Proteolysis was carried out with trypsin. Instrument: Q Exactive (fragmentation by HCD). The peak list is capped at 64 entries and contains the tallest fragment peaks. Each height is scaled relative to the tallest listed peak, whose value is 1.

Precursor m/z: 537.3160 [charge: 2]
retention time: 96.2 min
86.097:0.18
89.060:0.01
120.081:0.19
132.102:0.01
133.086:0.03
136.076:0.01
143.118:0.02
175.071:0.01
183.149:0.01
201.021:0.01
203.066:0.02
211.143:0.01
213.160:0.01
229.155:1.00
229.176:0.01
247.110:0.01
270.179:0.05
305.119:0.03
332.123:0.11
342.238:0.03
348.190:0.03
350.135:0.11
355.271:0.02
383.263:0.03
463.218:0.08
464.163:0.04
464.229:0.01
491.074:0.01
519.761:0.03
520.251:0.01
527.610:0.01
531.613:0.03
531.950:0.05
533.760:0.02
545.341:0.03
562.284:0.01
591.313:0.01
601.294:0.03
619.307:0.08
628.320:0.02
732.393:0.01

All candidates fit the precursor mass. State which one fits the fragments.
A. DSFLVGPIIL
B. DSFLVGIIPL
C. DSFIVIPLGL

DSFLVGIIPL, option B. Number of matched b and y ions: 6 for A, 9 for B and 5 for C.

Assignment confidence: very strong, 99%
Annotation: 86.10 = immonium L/I, 120.08 = immonium F, 132.10 = y1+, 175.07 = a2+, 203.07 = b2+, 211.14 = y2-H2O+, 213.16 = internal-LV, 229.16 = y2+, 270.18 = internal-LVG, 332.12 = b3-H2O+, 342.24 = y3+, 348.19 = internal-SFL, 350.14 = b3+, 383.26 = internal-LVGI, 463.22 = b4+, 562.28 = b5+, 591.31 = a6+, 601.29 = b6-H2O+, 619.31 = b6+, 732.39 = b7+